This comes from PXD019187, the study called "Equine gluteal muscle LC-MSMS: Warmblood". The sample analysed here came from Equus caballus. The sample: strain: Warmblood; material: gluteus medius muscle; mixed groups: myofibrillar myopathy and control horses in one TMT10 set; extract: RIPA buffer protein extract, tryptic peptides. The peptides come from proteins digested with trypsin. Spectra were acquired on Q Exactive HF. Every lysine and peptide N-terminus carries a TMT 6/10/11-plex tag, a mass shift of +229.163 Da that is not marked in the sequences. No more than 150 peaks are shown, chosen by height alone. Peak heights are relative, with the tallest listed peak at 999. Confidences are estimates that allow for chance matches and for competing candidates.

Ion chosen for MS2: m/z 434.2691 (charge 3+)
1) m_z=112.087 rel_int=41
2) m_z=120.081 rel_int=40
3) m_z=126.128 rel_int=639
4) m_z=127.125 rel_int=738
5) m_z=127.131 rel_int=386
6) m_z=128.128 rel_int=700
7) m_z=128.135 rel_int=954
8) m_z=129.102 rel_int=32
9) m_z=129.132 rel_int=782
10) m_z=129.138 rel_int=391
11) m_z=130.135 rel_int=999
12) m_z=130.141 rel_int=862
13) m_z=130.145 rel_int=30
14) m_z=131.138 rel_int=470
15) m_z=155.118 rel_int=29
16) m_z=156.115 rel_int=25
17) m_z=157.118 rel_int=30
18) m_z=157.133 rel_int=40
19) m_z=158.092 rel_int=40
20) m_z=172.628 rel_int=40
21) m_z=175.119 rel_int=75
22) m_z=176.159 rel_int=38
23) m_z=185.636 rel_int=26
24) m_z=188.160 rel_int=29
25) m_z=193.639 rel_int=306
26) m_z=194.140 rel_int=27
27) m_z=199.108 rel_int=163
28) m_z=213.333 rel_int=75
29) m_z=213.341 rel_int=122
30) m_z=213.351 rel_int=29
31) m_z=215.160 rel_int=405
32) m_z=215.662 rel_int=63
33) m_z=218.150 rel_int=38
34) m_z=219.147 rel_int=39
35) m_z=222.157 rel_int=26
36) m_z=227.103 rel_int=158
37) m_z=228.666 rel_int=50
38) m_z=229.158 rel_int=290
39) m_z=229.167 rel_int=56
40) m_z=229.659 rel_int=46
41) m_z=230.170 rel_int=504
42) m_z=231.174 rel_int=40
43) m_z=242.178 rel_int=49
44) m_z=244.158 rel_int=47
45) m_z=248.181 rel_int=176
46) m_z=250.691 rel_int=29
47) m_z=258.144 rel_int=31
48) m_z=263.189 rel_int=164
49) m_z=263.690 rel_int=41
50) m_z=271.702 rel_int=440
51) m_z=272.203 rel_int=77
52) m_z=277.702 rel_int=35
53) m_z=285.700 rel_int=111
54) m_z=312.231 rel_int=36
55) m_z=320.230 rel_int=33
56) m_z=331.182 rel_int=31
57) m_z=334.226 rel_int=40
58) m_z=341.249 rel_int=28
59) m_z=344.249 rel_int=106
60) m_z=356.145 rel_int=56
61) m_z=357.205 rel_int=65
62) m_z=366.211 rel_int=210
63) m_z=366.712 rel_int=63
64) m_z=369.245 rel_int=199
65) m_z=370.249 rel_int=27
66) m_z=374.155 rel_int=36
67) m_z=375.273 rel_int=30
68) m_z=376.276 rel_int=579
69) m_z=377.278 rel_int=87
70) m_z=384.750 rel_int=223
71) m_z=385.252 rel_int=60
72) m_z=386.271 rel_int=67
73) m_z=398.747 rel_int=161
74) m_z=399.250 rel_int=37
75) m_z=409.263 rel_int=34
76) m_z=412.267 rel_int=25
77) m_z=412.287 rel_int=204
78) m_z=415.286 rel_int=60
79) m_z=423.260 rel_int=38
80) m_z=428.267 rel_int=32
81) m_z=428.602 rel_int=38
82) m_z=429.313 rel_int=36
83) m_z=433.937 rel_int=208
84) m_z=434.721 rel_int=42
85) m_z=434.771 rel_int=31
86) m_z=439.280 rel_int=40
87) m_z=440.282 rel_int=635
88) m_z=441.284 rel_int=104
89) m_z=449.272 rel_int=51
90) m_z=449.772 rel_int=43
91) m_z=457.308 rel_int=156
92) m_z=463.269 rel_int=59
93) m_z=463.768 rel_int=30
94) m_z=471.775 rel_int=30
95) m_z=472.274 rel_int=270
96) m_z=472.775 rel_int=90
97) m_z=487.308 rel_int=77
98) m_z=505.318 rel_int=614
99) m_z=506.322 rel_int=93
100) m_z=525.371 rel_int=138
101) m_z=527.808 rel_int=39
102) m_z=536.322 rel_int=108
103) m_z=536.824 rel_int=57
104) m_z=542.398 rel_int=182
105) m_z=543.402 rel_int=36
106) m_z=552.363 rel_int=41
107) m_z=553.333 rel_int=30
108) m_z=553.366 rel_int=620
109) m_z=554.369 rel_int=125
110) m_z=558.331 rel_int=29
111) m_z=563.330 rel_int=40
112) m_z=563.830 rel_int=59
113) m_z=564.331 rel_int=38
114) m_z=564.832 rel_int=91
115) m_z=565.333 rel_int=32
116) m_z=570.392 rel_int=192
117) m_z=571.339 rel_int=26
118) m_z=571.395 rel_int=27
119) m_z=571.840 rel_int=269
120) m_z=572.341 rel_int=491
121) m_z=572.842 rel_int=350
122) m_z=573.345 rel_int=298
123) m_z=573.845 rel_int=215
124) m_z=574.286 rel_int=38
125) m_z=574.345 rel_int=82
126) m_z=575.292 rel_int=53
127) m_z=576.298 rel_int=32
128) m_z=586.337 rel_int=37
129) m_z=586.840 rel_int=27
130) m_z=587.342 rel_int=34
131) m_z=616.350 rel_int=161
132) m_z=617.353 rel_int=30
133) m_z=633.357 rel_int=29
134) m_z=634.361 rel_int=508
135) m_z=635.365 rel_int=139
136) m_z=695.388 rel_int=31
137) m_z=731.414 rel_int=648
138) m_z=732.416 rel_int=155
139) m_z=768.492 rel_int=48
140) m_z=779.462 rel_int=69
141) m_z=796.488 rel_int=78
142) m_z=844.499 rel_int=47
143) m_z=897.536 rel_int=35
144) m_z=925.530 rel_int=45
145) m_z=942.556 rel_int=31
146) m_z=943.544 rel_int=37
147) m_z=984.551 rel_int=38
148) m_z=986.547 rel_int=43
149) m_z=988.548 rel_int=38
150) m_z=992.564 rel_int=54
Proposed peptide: RAIPEEK
ID confidence: 99%
Calculated mass: 1299.7916 Da
Matched intensity: 67%
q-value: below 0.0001
Taxon: Equus caballus
Residues whose order the peaks leave open: none
Fragment ions: y1 376.276 | y2 505.318 | y3 634.361 | y4 731.414 | y4++ 366.211 | y5 844.499 | b1 386.271 | b1++ 193.639 | b2 457.308 | b2++ 229.158 | b3 570.392 | b3++ 285.700 | b4++ 334.226 | b5 796.488 | b5++ 398.747 | b6 925.530 | b6++ 463.269 | y2-H2O 487.308 | y2-H2O++ 244.158 | y3-H2O 616.350 | y4-H2O++ 357.205 | b2-NH3 440.282 | b3-NH3 553.366 | b5-NH3 779.462 | a2 429.313 | a3 542.398 | a5 768.492 | a6 897.536 | parent-H2O+++ 428.267 | int PE-CO 199.108 | int PE 227.103 | int PEE 356.145 | imm(R-NH3) 112.087 | whole tag 230.170 | tag reporter 126.128 | tag reporter 127.125 | tag reporter 127.131 | tag reporter 128.128 | tag reporter 128.135 | tag reporter 129.132 | tag reporter 129.138 | tag reporter 130.135 | tag reporter 130.141 | tag reporter 130.145 | tag reporter 131.138 | b1++ isotope 194.140 | b2++ isotope 229.659 | whole tag isotope 231.174 | y4++ isotope 366.712 | y1 isotope 377.278 | b5++ isotope 399.250 | parent-H2O+++ isotope 428.602 | b2-NH3 isotope 441.284 | b6++ isotope 463.768 | y2 isotope 506.322 | a3 isotope 543.402 | b3-NH3 isotope 554.369 | b3 isotope 571.395 | y3-H2O isotope 617.353 | y3 isotope 635.365 | y4 isotope 732.416